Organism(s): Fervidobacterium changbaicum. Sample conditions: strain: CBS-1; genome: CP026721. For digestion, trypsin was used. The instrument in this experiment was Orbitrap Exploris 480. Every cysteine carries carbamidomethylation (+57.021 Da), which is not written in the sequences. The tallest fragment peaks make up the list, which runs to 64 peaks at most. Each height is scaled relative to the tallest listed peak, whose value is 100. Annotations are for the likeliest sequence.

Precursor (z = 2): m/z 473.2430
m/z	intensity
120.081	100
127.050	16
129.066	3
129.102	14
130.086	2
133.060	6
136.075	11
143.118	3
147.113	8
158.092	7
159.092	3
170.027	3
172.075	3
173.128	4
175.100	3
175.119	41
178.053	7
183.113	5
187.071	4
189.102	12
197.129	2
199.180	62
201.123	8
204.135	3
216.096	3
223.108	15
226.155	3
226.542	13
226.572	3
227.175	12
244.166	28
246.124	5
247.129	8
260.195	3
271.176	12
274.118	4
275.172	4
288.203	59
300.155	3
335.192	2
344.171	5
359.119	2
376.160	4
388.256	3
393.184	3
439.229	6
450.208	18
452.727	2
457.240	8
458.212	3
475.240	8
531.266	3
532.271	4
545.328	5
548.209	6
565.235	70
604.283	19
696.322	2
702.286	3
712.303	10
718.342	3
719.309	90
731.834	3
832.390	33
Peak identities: 175.12 is y(1) +R, 475.24 is y(3) +NW, 604.28 is y(4) +E, 719.31 is y(5) +D, 832.39 is y(6) +I, 227.18 is b(2) +II, 158.09 is y(1)-NH3, 344.17 is y(2)-NH3, 458.21 is y(3)-NH3, 702.29 is y(5)-NH3, 199.18 is a(2), 359.12 is DEN internal, 159.09 is immonium W
Rank 1: IIDENWR - 0.99
PTMs: none | Elemental formula: C42H64N12O13 | Calculated monoisotopic mass: 944.4716 Da | Precursor error: -0.1 ppm | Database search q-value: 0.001 | Protein: Protein translocase subunit SecA (secA, A0AAE5XBY8) | Residues: 763-769 | Taxon: Fervidobacterium changbaicum | Observed mass: 944.471 Da | Stretches of unproven order: N5-W6